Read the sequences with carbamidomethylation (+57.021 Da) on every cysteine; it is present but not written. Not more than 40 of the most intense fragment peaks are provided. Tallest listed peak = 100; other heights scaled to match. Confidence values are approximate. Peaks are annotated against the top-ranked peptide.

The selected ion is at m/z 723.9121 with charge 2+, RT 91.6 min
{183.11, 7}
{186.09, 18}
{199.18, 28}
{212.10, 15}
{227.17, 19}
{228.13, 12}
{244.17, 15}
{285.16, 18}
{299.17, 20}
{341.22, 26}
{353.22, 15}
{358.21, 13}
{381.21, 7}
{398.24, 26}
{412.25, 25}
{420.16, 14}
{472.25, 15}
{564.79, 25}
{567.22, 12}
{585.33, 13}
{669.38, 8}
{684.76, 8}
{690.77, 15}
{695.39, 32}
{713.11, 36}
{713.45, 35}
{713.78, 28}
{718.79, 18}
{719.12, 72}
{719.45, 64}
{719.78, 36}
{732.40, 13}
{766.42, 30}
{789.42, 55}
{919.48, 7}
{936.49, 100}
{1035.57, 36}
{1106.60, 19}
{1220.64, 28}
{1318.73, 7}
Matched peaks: 244.17 y_2 +PK | 358.21 y_3 +N | 472.25 y_4 +N | 585.33 y_5 +I | 732.40 y_6 +F | 789.42 y_7 +G | 936.49 y_8 +F | 1035.57 y_9 +V | 1106.60 y_10 +A | 1220.64 y_11 +N | 227.17 b_2 +IL | 341.22 b_3 +N | 412.25 b_4 +A | 199.18 a_2 | 186.09 int(NA) | 212.10 int(NP) | 228.13 int(LN) | 285.16 int(NAV) | 299.17 int(LNA) | 398.24 int(LNAV)
Likeliest peptide: ILNAVFGFINNPK
How sure: 99%
PTMs: none; Elemental formula: C69H107N17O17; Theoretical neutral mass: 1445.8031 Da; Bonds covered: 10 of 12; Protein match: Torsin-1A (TOR1A, O14656); Residues: 79-91; Neutral mass: 1445.810 Da; Order not shown by the fragments: P12-K13

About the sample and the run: Organism(s): Homo sapiens. The fragments were produced by HCD.